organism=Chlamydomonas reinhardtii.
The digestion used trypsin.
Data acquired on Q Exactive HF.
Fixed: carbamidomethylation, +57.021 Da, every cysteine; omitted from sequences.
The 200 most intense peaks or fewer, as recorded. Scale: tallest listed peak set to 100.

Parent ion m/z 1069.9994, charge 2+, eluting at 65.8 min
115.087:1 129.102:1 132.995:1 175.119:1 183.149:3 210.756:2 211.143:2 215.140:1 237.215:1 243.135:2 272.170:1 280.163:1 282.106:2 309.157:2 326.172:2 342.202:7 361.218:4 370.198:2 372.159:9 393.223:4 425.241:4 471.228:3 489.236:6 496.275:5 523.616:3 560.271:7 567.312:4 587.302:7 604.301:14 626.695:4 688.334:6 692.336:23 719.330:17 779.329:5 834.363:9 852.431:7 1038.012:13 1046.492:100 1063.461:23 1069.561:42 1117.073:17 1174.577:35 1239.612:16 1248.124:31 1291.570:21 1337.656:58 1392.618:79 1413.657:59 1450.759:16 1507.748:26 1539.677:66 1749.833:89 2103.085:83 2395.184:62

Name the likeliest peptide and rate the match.
ELM[Oxidation]PLFTDLTQDDQDSVR
P(correct): 0.99

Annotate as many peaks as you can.
y1 at 175.12, y3 at 361.22, y5 at 604.30, y6 at 719.33, y7 at 834.36, y9 at 1063.46, y11 at 1291.57, y12 at 1392.62, y13 at 1539.68, y15 at 1749.83, b2 at 243.14, b3-CH4SO at 326.17, b3-H2O at 372.16, a2 at 215.14